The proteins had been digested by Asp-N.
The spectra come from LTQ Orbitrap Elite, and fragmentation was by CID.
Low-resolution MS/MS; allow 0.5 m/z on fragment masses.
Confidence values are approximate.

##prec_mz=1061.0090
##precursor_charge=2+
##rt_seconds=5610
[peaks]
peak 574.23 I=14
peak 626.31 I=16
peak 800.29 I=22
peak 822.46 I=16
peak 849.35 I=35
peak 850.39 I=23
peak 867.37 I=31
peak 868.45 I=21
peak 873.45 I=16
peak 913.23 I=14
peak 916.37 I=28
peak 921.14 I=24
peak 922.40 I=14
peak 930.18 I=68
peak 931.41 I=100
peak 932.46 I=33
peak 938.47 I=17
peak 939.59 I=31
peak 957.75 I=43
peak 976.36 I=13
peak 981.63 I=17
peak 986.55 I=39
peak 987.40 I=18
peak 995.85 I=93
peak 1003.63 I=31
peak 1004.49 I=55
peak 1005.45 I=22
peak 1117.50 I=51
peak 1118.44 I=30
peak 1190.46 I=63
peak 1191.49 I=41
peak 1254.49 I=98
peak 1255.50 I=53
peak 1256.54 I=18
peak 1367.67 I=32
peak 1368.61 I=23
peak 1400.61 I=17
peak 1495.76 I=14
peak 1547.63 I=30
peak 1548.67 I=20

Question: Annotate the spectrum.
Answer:
574.23 → y5+
626.31 → b5+
849.35 → b7-H2O+
867.37 → b7+
868.45 → b7+ M+1
930.18 → b16++ or y16-H2O++
931.41 → y8+
932.46 → y8+ M+1
976.36 → a8+
1003.63 → y17++
1004.49 → b8+
1005.45 → b8+ M+1
1117.50 → y10+
1118.44 → y10+ M+1
1190.46 → b10+
1191.49 → b10+ M+1
1254.49 → y11+
1255.50 → y11+ M+1
1367.67 → y12+
1368.61 → y12+ M+1
1400.61 → b12+
1495.76 → y13+
1547.63 → b13+
1548.67 → b13+ M+1

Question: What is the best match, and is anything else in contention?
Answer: DEAYFKIHGEPLFSSHML (0.99)

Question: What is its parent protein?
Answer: Fructose-bisphosphate aldolase (fba1, P36580), residues 125 to 142.